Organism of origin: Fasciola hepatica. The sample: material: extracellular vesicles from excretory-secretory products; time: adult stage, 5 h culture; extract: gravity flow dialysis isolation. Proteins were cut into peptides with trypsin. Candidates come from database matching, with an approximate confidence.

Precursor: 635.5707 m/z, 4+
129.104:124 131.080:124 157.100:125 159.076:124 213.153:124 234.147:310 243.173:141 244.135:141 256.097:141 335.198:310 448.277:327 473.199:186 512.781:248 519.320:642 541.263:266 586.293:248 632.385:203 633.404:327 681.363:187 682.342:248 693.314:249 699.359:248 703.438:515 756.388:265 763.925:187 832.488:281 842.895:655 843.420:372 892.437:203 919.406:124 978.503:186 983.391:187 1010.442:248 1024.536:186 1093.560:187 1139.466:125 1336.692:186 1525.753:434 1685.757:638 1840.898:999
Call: GTDAQLLGVC(cam)GMDKFNEALALTSK
Probability correct: 99%
Mods: carbamidomethylation on C10; Calculated monoisotopic mass: 2538.2458 Da; Mass error: +3.1 ppm; Bond coverage: 14 of 23; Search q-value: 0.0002; Measured neutral mass: 2538.254 Da; Residues whose order the peaks leave open: G1-T2, D3-Q5, C10-M12, D13-N16, S23-K24
Assigned peaks: 1840.898 is y17; 842.895 is y15 2+; 519.320 is y5; 703.438 is y7; 448.277 is y4; 234.147 is y2; 335.198 is y3; 832.488 is y8; 756.388 is b8; 586.293 is b6; 682.342 is b7-NH3; 699.359 is b7; 632.385 is y6; 892.437 is y16 2+; 681.363 is b7-H2O; 473.199 is b5; 1336.692 is y12; 256.097 is b3-H2O; 129.104 is y1-H2O; 131.080 is a2; 159.076 is b2